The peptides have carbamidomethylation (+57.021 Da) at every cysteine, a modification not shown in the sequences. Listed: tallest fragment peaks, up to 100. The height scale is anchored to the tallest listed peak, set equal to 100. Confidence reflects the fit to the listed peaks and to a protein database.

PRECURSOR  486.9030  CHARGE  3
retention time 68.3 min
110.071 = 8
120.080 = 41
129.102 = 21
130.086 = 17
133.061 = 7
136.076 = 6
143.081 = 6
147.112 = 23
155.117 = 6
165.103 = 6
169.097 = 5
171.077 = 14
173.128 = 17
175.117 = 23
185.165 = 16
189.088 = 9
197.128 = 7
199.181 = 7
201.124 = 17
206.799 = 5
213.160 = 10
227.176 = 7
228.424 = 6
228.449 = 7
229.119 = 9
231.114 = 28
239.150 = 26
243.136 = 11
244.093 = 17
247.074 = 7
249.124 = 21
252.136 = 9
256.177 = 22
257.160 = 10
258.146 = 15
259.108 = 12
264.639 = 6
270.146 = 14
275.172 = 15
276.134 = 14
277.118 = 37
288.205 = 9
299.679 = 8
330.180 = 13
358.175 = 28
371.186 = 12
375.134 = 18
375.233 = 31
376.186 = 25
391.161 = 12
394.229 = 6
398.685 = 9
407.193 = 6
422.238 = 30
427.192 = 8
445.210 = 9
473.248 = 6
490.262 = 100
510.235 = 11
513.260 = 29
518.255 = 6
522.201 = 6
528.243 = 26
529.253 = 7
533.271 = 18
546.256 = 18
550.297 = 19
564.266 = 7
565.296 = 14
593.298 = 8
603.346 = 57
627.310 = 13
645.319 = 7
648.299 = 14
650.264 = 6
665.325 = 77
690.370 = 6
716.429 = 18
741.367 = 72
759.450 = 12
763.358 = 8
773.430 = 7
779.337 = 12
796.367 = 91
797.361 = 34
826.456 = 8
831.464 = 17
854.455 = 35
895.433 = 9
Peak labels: imm. F (120.080), y1-H2O (129.102), y1-NH3 (130.086), y1 (147.112), a2 (249.124), y2-H2O (257.160), y2-NH3 (258.146), b2-H2O (259.108), y2 (275.172), b2 (277.118), b3-H2O (358.175), int. MDQ (375.134), b3 (376.186), int. DQF (391.161), y6^2+ (398.685), y3 (422.238), b4-H2O (445.210), int. MDQF (522.201), y4-NH3 (533.271), b5-H2O (546.256), y4 (550.297), b5 (564.266), b6-H2O (645.319), y5-NH3 (648.299), y5 (665.325), y6-NH3 (779.337), y6 (796.367), y7 (895.433)
Possible peptides:
  EFVSTVMDQFQK [99%]
Mods: none
Explained intensity: 40%
Bond coverage: 9 of 11
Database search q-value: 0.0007
Measured neutral mass: 1457.687 Da
Order not fixed by the main ion series: E1-F2, S4-T5
Likely interfering peptide: VRPCIDLIDSLR/3 at m/z 486.27, with y1 (175.117), b2 (256.177), y2 (288.205), y3 (375.233), y4 (490.262), b4 (513.260), y5 (603.346), y6 (716.429), b6 (741.367), b7 (854.455)

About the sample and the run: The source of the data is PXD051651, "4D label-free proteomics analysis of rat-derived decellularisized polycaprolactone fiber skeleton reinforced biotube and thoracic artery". Organism(s): Rattus norvegicus. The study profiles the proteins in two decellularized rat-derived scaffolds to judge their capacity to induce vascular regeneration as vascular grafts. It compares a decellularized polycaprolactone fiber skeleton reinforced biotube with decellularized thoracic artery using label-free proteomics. Experimental condition: material: decellularized polycaprolactone fiber reinforced biotube. The peptides result from digestion with trypsin. Spectra from Orbitrap Fusion, fragmentation method HCD.